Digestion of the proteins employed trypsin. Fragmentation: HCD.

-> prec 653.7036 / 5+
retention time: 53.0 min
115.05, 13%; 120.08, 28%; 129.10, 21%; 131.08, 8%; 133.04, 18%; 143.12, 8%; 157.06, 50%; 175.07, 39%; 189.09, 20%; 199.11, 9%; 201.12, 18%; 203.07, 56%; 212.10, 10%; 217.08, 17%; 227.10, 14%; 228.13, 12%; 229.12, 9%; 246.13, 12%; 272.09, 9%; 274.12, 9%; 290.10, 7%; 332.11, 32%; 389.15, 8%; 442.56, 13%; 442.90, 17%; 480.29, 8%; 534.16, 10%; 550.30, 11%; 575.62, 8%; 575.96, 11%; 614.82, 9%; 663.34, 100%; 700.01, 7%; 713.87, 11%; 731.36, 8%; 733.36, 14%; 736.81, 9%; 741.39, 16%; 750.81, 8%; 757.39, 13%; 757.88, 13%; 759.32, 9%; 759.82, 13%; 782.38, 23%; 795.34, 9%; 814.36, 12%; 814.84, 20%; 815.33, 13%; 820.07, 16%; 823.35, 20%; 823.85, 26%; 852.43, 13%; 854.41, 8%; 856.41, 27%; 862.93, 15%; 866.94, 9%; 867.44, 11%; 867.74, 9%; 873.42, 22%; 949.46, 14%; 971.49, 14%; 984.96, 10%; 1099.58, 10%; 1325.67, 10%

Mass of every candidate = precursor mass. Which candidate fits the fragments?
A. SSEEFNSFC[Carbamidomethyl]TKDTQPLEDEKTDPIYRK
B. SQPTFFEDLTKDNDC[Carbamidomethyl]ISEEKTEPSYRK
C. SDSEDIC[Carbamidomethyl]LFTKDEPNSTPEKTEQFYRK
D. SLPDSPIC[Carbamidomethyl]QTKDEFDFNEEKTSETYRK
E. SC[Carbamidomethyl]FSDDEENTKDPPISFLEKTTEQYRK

C. How many b and y ions does each candidate match? 1 for A, 0 for B, 21 for C, 1 for D and 1 for E.

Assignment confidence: 0.99
Fragment assignments: 741.39: y5 | 971.49: y7 | 1099.58: y8 | 550.30: y8++ | 614.82: y9++ | 1325.67: y10 | 663.34: y10++ | 442.56: y10+++ | 713.87: y11++ | 757.39: y12++ | 862.93: y14++ | 575.62: y14+++ | 984.96: y16++ | 733.36: y18+++ | 782.38: y19+++ | 820.07: y20+++ | 873.42: y21+++ | 949.46: y23+++ | 203.07: b2 | 290.10: b3 | 534.16: b5 | 129.10: y1-H2O | 852.43: y6-H2O | 854.41: y14-NH3++ | 272.09: b3-H2O | 175.07: a2 | 189.09: int. ST | 199.11: int. TP | 201.12: int. DI-CO | 212.10: int. PN | 217.08: int. SE | 227.10: int. EP | 229.12: int. DI | 246.13: int. IC[Carbamidomethyl]-CO | 274.12: int. IC[Carbamidomethyl] | 332.11: int. DSE | 389.15: int. DIC[Carbamidomethyl] | 120.08: immonium F | 133.04: immonium C(cam) | 442.90: y10+++ M+1 | 575.96: y14+++ M+1